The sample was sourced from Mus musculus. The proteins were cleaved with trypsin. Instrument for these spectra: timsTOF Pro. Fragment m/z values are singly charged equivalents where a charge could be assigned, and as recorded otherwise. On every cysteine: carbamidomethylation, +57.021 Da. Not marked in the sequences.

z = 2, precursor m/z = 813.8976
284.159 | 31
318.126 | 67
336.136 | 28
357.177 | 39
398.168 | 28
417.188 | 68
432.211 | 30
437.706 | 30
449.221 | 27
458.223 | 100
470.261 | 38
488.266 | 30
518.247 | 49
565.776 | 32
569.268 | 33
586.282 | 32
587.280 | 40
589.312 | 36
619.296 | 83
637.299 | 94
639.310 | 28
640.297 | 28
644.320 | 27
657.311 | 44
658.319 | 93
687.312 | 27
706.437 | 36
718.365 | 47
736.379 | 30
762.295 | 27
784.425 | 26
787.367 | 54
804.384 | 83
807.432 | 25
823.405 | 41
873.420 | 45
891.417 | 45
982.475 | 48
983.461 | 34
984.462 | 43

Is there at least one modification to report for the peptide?
The answer is no.

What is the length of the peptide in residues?
15 residues long.

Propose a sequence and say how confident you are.
1) SELQQAFSVTSLTDT, almost certain

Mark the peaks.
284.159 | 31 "unknown"
318.126 | 67 "y3-H2O"
336.136 | 28 "y3"
357.177 | 39 "unknown"
398.168 | 28 "unknown"
417.188 | 68 "unknown"
432.211 | 30 "unknown"
437.706 | 30 "unknown"
449.221 | 27 "y4"
458.223 | 100 "b4"
470.261 | 38 "unknown"
488.266 | 30 "unknown"
518.247 | 49 "y5-H2O"
565.776 | 32 "unknown"
569.268 | 33 "unknown"
586.282 | 32 "b5"
587.280 | 40 "unknown"
589.312 | 36 "unknown"
619.296 | 83 "y6-H2O"
637.299 | 94 "y6"
639.310 | 28 "b6-H2O"
640.297 | 28 "b6-NH3"
644.320 | 27 "unknown"
657.311 | 44 "b6"
658.319 | 93 "unknown"
687.312 | 27 "unknown"
706.437 | 36 "unknown"
718.365 | 47 "y7-H2O"
736.379 | 30 "y7"
762.295 | 27 "unknown"
784.425 | 26 "unknown"
787.367 | 54 "b7-NH3"
804.384 | 83 "b7"
807.432 | 25 "unknown"
823.405 | 41 "y8"
873.420 | 45 "b8-H2O"
891.417 | 45 "b8"
982.475 | 48 "unknown"
983.461 | 34 "unknown"
984.462 | 43 "unknown"

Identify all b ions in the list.
b4, b5, b6, b7 and b8.